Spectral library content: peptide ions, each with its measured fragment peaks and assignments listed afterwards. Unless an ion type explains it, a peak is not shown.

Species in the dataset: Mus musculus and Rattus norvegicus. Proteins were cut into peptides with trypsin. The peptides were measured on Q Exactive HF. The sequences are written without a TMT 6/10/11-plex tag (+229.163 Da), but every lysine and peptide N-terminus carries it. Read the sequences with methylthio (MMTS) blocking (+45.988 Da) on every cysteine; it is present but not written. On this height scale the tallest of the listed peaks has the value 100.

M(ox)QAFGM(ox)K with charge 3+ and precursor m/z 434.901
120.080 100 imm. F
230.159 8 y2-CH4SO++
230.169 74 tag ion
262.158 2 y2++
364.201 1 y4++
376.273 54 y1
377.203 40 b1
441.262 36 b2-CH4SO
459.309 16 y2-CH4SO
477.266 7 a2
505.261 65 b2
512.300 22 b3-CH4SO
516.331 61 y3-CH4SO
523.308 7 y2
548.303 9 a3
559.269 1 b3-NH3
576.297 35 b3
580.329 31 y3
659.368 2 b4-CH4SO
663.398 17 y4-CH4SO
716.390 5 b5-CH4SO
723.365 4 b4
727.397 8 y4
780.388 4 b5
Conf.: 0.99